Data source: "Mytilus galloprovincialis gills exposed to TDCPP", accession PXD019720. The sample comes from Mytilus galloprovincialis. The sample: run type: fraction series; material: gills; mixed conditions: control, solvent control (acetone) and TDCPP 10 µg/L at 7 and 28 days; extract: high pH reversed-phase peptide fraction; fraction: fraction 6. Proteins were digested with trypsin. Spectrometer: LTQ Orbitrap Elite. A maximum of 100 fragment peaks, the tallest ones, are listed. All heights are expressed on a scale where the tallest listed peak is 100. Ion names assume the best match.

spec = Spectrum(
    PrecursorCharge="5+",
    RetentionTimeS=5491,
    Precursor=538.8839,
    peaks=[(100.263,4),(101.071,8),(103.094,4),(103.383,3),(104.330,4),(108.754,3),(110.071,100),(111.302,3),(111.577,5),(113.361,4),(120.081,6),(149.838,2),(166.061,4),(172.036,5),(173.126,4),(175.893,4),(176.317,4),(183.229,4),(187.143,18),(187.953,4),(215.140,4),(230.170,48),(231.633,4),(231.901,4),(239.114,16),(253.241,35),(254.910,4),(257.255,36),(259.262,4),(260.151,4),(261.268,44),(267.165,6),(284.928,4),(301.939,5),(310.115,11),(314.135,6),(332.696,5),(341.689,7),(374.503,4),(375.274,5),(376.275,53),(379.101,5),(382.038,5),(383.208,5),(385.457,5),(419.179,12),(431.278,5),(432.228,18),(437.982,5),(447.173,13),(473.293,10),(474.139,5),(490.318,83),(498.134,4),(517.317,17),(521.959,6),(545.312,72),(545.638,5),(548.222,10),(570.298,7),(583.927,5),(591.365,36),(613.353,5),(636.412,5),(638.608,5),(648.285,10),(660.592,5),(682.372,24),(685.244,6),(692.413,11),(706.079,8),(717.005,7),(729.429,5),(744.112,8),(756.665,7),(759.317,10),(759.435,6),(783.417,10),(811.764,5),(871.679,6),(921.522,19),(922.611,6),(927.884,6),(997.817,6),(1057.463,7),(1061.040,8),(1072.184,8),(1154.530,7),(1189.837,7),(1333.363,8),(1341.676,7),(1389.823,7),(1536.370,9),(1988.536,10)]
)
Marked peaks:
y1 +K[+229.1629] 376.275
y2 +N 490.318
y3 +T 591.365
y4 +T 692.413
y6 +TQ 921.522
b2 +[+229.1629]-DS 432.228
b3 +I 545.312
b4 +H 682.372
b4++ 341.689
b5 +T 783.417
b8++ +IEN 570.298
y2-NH3 473.293
b5-H2O++ 383.208
a3 517.317
TI-CO internal 187.143
TI internal 215.140
HT internal 239.114
DGH internal 310.115
DGHH internal 447.173
imm Q 101.071
imm H 110.071
intact tag 230.170
Hits:
* [+229.1629]-DSIHTIENAIDGHHTQTTNK[+229.1629], probability 0.99
Molecular formula: C108[13C]8H186N32[15N]2O39
Precursor error: +0.2 ppm
Bonds covered: 10 of 19
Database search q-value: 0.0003
Protein: Uncharacterized protein (MGAL_10B084806, A0A8B6GU24)
Protein positions: 138-157
Observed mass: 2689.383 Da